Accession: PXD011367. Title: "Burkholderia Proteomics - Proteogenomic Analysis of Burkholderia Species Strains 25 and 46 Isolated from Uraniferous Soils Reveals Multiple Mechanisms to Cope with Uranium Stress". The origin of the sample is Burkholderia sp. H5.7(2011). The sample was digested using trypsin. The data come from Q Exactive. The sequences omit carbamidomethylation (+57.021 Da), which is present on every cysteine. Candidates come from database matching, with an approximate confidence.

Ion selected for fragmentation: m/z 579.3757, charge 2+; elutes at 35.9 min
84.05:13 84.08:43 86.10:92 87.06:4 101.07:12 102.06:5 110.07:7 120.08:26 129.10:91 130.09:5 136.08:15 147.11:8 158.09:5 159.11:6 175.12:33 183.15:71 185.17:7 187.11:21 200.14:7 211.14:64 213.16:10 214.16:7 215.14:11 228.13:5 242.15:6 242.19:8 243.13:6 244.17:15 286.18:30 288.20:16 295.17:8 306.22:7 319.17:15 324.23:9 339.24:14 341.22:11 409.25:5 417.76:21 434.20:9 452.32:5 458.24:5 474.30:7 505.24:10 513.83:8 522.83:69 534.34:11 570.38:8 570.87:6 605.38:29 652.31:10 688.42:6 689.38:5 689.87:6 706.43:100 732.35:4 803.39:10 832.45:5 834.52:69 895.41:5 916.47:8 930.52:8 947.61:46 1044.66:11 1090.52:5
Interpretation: LPLKTAFIVR (0.99)
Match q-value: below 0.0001
Measured neutral mass: 1156.737 Da
Assigned peaks:
84.05 13 ?
84.08 43 imm. K-NH3
86.10 92 imm. L/I
87.06 4 ?
101.07 12 ?
102.06 5 ?
110.07 7 ?
120.08 26 imm. F
129.10 91 ?
130.09 5 ?
136.08 15 ?
147.11 8 ?
158.09 5 y1-NH3
159.11 6 ?
175.12 33 y1
183.15 71 a2
185.17 7 internal IV-CO
187.11 21 ?
200.14 7 ?
211.14 64 b2
213.16 10 internal IV
214.16 7 ?
215.14 11 ?
228.13 5 ?
242.15 6 ?
242.19 8 internal LK
243.13 6 ?
244.17 15 ?
286.18 30 ?
288.20 16 ?
295.17 8 ?
306.22 7 b3-H2O
319.17 15 ?
324.23 9 b3
339.24 14 internal PLK
341.22 11 ?
409.25 5 y7-NH3^2+
417.76 21 y7^2+
434.20 9 ?
452.32 5 b4
458.24 5 ?
474.30 7 y8^2+
505.24 10 ?
513.83 8 y9-H2O^2+
522.83 69 y9^2+
534.34 11 y4
570.38 8 ?
570.87 6 p-NH3^2+
605.38 29 y5
652.31 10 ?
688.42 6 y6-H2O
689.38 5 ?
689.87 6 ?
706.43 100 y6
732.35 4 ?
803.39 10 ?
832.45 5 ?
834.52 69 y7
895.41 5 ?
916.47 8 ?
930.52 8 ?
947.61 46 y8
1044.66 11 y9
1090.52 5 ?
Probable second peptide in the scan: LESGVNLQNGAFADSGR, charge 3, m/z 578.95; its peaks: b2 at 243.13 | y3 at 319.17 | y4 at 434.20 | y5 at 505.24 | y6 at 652.31